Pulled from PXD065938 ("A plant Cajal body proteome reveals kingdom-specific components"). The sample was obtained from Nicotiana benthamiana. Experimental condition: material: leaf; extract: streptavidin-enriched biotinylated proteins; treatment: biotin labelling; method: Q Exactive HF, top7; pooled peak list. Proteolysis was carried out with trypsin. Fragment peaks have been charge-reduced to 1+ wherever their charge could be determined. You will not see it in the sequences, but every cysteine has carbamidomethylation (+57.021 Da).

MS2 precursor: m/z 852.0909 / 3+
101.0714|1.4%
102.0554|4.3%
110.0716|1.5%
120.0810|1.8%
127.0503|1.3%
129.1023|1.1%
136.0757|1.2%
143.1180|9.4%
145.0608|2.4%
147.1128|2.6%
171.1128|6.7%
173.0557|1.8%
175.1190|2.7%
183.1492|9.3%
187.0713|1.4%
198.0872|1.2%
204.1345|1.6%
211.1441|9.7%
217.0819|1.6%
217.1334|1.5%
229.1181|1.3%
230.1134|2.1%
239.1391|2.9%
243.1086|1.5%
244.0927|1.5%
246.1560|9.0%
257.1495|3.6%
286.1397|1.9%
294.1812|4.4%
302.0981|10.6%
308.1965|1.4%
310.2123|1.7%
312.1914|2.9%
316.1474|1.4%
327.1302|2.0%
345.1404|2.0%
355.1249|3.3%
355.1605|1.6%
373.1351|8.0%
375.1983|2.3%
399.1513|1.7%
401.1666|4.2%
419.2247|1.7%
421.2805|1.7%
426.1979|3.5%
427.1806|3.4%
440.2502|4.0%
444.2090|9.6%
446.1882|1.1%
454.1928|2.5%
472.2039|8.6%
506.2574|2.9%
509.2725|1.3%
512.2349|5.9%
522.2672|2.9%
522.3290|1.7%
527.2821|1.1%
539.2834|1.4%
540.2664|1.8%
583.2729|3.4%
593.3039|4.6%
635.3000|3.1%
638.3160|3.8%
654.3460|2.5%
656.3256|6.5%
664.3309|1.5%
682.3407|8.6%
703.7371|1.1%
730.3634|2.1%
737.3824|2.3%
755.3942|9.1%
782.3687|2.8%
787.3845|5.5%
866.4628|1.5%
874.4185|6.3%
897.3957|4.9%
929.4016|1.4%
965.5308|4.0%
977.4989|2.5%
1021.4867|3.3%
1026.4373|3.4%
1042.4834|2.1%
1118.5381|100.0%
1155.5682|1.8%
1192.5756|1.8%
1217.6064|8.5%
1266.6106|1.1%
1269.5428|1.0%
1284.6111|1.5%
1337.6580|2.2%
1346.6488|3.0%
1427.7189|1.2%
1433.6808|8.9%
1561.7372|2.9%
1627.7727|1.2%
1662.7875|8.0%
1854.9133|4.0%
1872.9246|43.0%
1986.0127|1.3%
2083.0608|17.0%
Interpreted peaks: 101.0714 -> immonium Q, 102.0554 -> immonium E, 110.0716 -> immonium H, 120.0810 -> immonium F, 127.0503 -> internal SG-H2O, 143.1180 -> a2, 145.0608 -> internal SG, 171.1128 -> b2, 173.0557 -> internal N[+0.9840]G, 175.1190 -> y1, 183.1492 -> internal PL-CO, 187.0713 -> internal AN[+0.9840], 211.1441 -> internal PL, 217.0819 -> internal SE, 229.1181 -> internal EV, 230.1134 -> internal TQ, 244.0927 -> internal AN[+0.9840]G, 246.1560 -> y2, 286.1397 -> b3, 294.1812 -> internal PLT-H2O, 302.0981 -> internal N[+0.9840]GE, 308.1965 -> internal PLP, 312.1914 -> internal PLT, 327.1302 -> internal QSE-H2O, 345.1404 -> internal QSE, 373.1351 -> internal AN[+0.9840]GE, 375.1983 -> y3, 399.1513 -> internal N[+0.9840]GEP, 421.2805 -> internal PLPL, 440.2502 -> internal PLTQ, 444.2090 -> a5, 446.1882 -> internal TQSE, 454.1928 -> b5-H2O, 472.2039 -> b5, 522.2672 -> y4, 522.3290 -> internal PLPLT, 527.2821 -> internal PLTQS, 593.3039 -> y5, 654.3460 -> a7, 656.3256 -> internal PLTQSE, 664.3309 -> b7-H2O, 682.3407 -> b7, 730.3634 -> y6, 787.3845 -> y7, 874.4185 -> y8, 1021.4867 -> y9, 1118.5381 -> y10, 1192.5756 -> y22++, 1217.6064 -> y11, 1337.6580 -> b13, 1346.6488 -> y12, 1433.6808 -> y13, 1561.7372 -> y14, 1662.7875 -> y15, 1854.9133 -> y17-H2O, 1872.9246 -> y17, 1986.0127 -> y18, 2083.0608 -> y19
First choice: VAN[+0.9840]GEPLPLTQSEVPFSGHAFEAR
Match probability: 99%
Share of listed intensity explained: 79%
Backbone bonds with an ion: 20 of 23
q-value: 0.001
Measured neutral mass: 2553.251 Da
Residues the ladder does not order: V1-A2, G4-E5, P8-L9